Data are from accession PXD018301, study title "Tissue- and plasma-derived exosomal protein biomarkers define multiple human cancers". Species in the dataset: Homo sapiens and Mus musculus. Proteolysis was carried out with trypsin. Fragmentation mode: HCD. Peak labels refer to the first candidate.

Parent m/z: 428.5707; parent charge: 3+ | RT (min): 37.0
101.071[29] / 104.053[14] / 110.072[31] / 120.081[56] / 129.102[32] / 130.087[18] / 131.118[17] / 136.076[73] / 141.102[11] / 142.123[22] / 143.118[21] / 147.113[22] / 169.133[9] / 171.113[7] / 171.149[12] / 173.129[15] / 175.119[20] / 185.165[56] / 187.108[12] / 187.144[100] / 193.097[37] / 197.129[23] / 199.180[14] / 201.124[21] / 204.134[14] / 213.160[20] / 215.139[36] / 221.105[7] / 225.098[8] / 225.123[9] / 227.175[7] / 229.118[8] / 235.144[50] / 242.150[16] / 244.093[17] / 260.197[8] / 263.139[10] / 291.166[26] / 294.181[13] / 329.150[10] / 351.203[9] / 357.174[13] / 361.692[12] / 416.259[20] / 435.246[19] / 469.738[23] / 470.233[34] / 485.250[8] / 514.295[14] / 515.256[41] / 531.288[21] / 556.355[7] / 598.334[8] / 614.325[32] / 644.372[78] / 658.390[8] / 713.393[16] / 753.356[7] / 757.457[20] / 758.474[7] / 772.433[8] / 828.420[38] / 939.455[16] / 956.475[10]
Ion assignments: y1 +K 147.11, y4 +SH(cam)S 515.26, y5 +V 614.33, y6 +V 713.39, y7 +D 828.42, y8 +Q 956.48, b2 +IT 215.14, y1-18 129.10, y1-17 130.09, y8-17 939.46, y8-18(2+) 469.74, y8-17(2+) 470.23, b2-18 197.13, a2 187.14, int(LQD) 357.17, immonium Q 101.07, immonium H 110.07
Candidate: ITLQDVVSH(cam)SK
Conf.: very low, 35%
Also possible: ITLQDVVSHSK(cam), very low, 15%
Precursor neutral mass: 1282.690 Da